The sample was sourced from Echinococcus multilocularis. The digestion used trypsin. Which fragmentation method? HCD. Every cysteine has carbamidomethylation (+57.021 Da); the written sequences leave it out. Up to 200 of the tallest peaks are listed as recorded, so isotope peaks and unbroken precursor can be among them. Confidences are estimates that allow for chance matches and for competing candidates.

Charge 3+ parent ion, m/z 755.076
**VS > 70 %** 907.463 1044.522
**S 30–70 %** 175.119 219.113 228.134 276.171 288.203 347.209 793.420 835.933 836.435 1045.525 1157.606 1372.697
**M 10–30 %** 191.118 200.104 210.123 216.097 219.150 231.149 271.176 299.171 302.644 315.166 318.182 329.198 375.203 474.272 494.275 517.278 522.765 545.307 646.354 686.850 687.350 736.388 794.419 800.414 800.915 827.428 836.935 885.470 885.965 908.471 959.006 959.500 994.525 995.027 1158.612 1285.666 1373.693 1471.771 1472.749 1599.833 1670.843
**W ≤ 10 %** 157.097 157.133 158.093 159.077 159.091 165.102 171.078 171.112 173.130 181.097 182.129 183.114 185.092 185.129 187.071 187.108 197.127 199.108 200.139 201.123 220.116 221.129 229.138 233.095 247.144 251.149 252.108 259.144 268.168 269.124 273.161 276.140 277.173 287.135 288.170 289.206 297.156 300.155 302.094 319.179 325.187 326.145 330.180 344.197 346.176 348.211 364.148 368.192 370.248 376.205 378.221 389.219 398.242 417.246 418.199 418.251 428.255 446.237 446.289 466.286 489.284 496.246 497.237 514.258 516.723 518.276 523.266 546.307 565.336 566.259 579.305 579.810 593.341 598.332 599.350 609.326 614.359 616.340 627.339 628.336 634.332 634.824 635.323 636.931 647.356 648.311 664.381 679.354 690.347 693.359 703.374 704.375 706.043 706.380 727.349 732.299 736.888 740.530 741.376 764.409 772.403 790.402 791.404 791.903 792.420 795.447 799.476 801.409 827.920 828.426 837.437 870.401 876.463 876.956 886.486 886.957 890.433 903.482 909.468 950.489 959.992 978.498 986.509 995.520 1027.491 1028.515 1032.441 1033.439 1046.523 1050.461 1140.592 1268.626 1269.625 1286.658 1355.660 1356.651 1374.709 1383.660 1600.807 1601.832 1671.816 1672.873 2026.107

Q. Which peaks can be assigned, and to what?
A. y1-17 (158.093); b3-18(2+) (165.102); internal VA (171.112); y1 (175.119); internal VS (187.108); internal AF-28 (191.118); internal AGA (200.104); internal KA (200.139); internal SQ (216.097); internal AF (219.113); internal FV-28 (219.150); internal AF iso1 (220.116); internal VAG (228.134); internal VAG iso1 (229.138); internal FV (247.144); internal LH (251.149); internal HN (252.108); b2-17 (259.144); y2-17 (271.176); y4(2+) (273.161); b2 (276.171); b2 iso1 (277.173); b5-18(2+) (288.170); y2 (288.203); y2 iso1 (289.206); internal VAGA (299.171); y5-17(2+) (315.166); internal AFV (318.182); b3-18 (329.198); b3-17 (330.180); b3 (347.209); b3 iso1 (348.211); internal FVAG (375.203); internal FVAG iso1 (376.205); internal AFVA (389.219); y3 (417.246); b4 (494.275); y8-17(2+) (514.258); y8(2+) (522.765); y8(2+) iso1 (523.266); y4 (545.307); y4 iso1 (546.307); y9(2+) (579.305); y9(2+) iso1 (579.810); b5 (593.341); y5-18 (628.336); y10-18(2+) (634.332); y10-17(2+) (634.824); y10-17(2+) iso1 (635.323); y5 (646.354); y5 iso1 (647.356); b6 (664.381); y11(2+) (686.850); y11(2+) iso1 (687.350); y12(2+) (736.388); y12(2+) iso1 (736.888); y6 (793.420); y6 iso1 (794.419); y14(2+) (800.414); y14(2+) iso1 (800.915); y14(2+) iso2 (801.409); y15-17(2+) (827.428); y15(2+) (835.933); y15(2+) iso1 (836.435); y15(2+) iso2 (836.935); y15(2+) iso3 (837.437); y16-18(2+) (876.463); y16-17(2+) (876.956); y16(2+) (885.470); y16(2+) iso1 (885.965); y7-17 (890.433); y7 (907.463); y7 iso1 (908.471); y7 iso2 (909.468); y17-17(2+) (950.489); y17(2+) (959.006); y17(2+) iso1 (959.500); y18(2+) (994.525); y18(2+) iso1 (995.027); y18(2+) iso2 (995.520); y8-17 (1027.491); y8 (1044.522); y8 iso1 (1045.525); y8 iso2 (1046.523); y9-17 (1140.592); y9 (1157.606); y9 iso1 (1158.612); y10-17 (1268.626); y10-17 iso1 (1269.625); y10 (1285.666); y11-17 (1355.660); y11 (1372.697); y11 iso1 (1373.693); y12 (1471.771); y14 (1599.833); b15-17 (1600.807); y15 (1670.843)

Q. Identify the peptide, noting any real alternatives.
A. FKAFVAGAVSQLHNFTQELR [fairly confident, 90%]

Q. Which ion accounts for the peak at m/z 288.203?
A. Assignment for m/z 288.203: y2, i.e. the last 2 residues (LR), charge 1+.